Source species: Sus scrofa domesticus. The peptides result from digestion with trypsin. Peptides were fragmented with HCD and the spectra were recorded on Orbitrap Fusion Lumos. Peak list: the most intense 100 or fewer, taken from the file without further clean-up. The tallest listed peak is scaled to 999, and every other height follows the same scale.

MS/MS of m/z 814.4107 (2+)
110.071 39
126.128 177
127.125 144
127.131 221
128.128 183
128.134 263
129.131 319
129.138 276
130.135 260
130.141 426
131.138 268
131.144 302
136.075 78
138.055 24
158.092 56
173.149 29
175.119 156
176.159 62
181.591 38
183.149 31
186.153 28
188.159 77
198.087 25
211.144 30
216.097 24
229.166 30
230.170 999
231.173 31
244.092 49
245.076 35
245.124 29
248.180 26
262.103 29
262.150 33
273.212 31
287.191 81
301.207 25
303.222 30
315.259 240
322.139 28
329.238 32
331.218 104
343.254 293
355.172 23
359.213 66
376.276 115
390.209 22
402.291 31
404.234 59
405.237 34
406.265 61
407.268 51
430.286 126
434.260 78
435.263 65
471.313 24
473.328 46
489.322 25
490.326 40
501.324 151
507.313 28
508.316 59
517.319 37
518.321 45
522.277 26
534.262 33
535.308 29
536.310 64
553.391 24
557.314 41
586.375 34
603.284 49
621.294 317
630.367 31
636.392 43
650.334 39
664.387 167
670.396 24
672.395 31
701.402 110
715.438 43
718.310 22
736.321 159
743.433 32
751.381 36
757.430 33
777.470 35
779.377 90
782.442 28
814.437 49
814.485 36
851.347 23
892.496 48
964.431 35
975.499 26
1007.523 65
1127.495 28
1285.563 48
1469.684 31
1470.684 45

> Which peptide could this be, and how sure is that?
[TMT6plex]-LSAYLDDSGSQSR
ID confidence: near certain

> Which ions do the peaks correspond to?
126.128 (reporter), 127.125 (reporter), 127.131 (reporter), 128.128 (reporter), 128.134 (reporter), 129.131 (reporter), 129.138 (reporter), 130.135 (reporter), 130.141 (reporter), 131.138 (reporter), 131.144 (reporter), 136.075 (Y immonium), 158.092 (y1-NH3), 175.119 (y1), 230.170 (cleaved tag), 231.173 (cleaved tag M+1), 245.124 (y2-NH3), 262.150 (y2), 315.259 (a1), 322.139 (internal-SAY), 343.254 (b1), 390.209 (y3), 402.291 (a2), 430.286 (b2), 473.328 (a3), 501.324 (b3), 534.262 (y5), 603.284 (y6-H2O), 621.294 (y6), 636.392 (a4), 664.387 (b4), 718.310 (y7-H2O), 736.321 (y7), 777.470 (b5), 851.347 (y8), 892.496 (b6), 964.431 (y9), 1007.523 (b7), 1127.495 (y10), 1285.563 (y12)

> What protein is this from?
Focadhesin (FOCAD, A0A8D1HEG3), residues 1230 to 1242; the same sequence is also encoded elsewhere (other genes: 18).